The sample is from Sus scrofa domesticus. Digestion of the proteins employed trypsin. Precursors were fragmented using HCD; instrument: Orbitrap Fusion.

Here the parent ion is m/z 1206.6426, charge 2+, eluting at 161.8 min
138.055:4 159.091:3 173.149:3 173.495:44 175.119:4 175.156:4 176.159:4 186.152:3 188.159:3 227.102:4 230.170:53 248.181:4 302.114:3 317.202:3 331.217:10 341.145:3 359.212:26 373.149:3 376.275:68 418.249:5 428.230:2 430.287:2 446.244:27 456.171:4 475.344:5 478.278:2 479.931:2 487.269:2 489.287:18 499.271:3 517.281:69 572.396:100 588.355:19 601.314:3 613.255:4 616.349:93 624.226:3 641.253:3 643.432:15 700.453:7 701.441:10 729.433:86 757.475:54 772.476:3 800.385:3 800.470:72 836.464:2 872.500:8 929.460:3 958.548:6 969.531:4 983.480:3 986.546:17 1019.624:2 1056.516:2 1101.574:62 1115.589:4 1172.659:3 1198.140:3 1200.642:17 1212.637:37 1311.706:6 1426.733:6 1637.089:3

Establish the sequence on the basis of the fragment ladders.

Charge 2+ and m/z 1206.6426 put the neutral mass of the precursor at 2411.271 Da.

Series: y; read from: C-terminus; start: water plus a proton (19.018):
y1 376.275: +357.257 = K(+229.16)
y2 475.344: +99.069 = V
y3 572.396: +97.052 = P
y4 643.432: +71.036 = A
y5 700.453: +57.021 = G
y6 757.475: +57.022 = G
y7 872.500: +115.025 = D
y9 1115.589: +243.089 = possibly D + Q, or E + N, or G + W
y10 1212.637: +97.048 = P
y11 1311.706: +99.069 = V
Beyond the last y ion, up to the whole peptide (MH+): 1100.57 = a gap (residues unknown)

Reading the b ions from the N-terminus, with a proton (1.007) as the start:
b1 359.212: +358.205 = E with the terminal +229.16
b2 446.244: +87.032 = S
b3 517.281: +71.037 = A
b4 616.349: +99.068 = V
b5 729.433: +113.084 = L/I
b6 800.470: +71.037 = A
b7 986.546: +186.076 = W
b8 1101.574: +115.028 = D
b9 1200.642: +99.068 = V
b11 1426.733: +226.091 = possibly E + P

The complement of y 1115.589 lies 129.04 from b 1426.733: E
The complement of y 872.500 lies 114.05 from b 1426.733: N

Calculated mass 2411.274 Da; matched peptide [+229.1629]-ESAVLAWDVPENDGGAPVK[+229.1629]. Telling L from I takes more than these masses.

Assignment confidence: 99%
Annotated peaks:
159.091  Imm-W
227.102  internal-PE
230.170  cleaved tag
302.114  internal-WD
331.217  a1+
341.145  internal-PEN
359.212  b1+
373.149  internal-AWD
376.275  y1+
418.249  a2+
428.230  b2-H2O+
446.244  b2+
456.171  internal-PEND
475.344  y2+
489.287  a3+
499.271  b3-H2O+
517.281  b3+
572.396  y3+
588.355  a4+
616.349  b4+
643.432  y4+
700.453  y5+
701.441  a5+
729.433  b5+
757.475  y6+
772.476  a6+
800.470  b6+
872.500  y7+
958.548  a7+
986.546  b7+
1101.574  b8+
1115.589  y9+
1200.642  b9+
1212.637  y10+
1311.706  y11+
1426.733  b11+